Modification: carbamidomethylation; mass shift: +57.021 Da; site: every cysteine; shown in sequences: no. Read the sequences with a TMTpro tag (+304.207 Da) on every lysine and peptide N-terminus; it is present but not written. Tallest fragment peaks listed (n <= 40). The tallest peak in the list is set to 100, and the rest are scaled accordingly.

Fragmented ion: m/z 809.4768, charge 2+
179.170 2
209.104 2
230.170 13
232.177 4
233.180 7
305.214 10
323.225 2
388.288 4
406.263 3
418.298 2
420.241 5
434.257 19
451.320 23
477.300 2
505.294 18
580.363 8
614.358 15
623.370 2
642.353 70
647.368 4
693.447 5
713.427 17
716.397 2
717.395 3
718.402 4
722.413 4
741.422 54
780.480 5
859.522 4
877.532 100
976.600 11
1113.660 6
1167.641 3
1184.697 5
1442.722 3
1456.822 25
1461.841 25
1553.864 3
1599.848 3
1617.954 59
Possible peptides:
- EAHVPSLEK, 99%
PTMs: only the fixed ones; Matched intensity: 79%; Bond coverage: 8 of 8; Order not fixed by the main ion series: none
Assignments: 209.104 int. AH, 305.214 tag ion, 406.263 a1+, 434.257 b1+, 451.320 y1+, 477.300 a2+, 505.294 b2+, 580.363 y2+, 614.358 a3+, 642.353 b3+, 693.447 y3+, 713.427 a4+, 741.422 b4+, 780.480 y4+, 859.522 y5-H2O+, 877.532 y5+, 976.600 y6+, 1113.660 y7+, 1167.641 b8+, 1184.697 y8+, 1617.954 prec+

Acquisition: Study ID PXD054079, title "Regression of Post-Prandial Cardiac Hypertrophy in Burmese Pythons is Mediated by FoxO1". Origin (species): Python bivittatus. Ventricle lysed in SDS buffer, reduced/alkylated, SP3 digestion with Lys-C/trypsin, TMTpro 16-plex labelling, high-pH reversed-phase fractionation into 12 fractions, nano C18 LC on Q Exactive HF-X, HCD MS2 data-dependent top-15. Sample details: material: heart ventricle tissue; mixed: pooled feeding timepoints (TMT multiplex). The proteins were cleaved with trypsin. MS used: Q Exactive HF-X. The peak lists were processed by MaxQuant, which moves fragments of known charge to their 1+ m/z.